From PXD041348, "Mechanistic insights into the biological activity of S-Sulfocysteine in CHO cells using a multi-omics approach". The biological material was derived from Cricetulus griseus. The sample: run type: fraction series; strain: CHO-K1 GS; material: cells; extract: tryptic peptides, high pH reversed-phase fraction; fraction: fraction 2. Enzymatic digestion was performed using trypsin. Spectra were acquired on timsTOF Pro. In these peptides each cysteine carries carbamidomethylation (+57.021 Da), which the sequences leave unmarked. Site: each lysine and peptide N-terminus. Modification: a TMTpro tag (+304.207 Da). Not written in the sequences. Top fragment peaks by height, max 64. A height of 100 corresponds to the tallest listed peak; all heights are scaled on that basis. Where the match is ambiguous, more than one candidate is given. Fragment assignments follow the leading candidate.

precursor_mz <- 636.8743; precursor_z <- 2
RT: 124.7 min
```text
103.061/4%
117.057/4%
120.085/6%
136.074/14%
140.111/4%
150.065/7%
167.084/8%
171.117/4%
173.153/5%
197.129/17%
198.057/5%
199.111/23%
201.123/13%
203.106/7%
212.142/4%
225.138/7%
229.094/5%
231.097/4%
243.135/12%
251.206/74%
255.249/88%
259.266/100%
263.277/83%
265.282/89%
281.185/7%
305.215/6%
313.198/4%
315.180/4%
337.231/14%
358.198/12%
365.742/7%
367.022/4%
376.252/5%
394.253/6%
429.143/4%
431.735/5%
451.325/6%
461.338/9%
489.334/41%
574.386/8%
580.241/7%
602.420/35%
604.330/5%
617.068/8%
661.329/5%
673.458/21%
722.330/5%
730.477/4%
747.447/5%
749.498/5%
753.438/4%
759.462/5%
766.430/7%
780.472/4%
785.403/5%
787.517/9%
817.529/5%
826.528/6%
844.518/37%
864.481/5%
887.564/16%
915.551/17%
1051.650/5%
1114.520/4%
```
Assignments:
m/z 358.198: y3 +PEI
m/z 376.252: b1 +A
m/z 489.334: b2 +L
m/z 602.420: b3 +I
m/z 673.458: b4 +A
m/z 730.477: b5 +G
m/z 844.518: b7 +GG
m/z 915.551: b8 +A
m/z 243.135: y2-H2O
m/z 461.338: a2
m/z 887.564: a8
m/z 305.215: cleaved tag
Potential peptides:
* ALIAGGGAPEI | 0.99
Elemental formula: C51[13C]7H98N12[15N]2O17
Monoisotopic mass: 1271.7410 Da
Precursor error: -5.5 ppm
Stretches of unproven order: P9-I11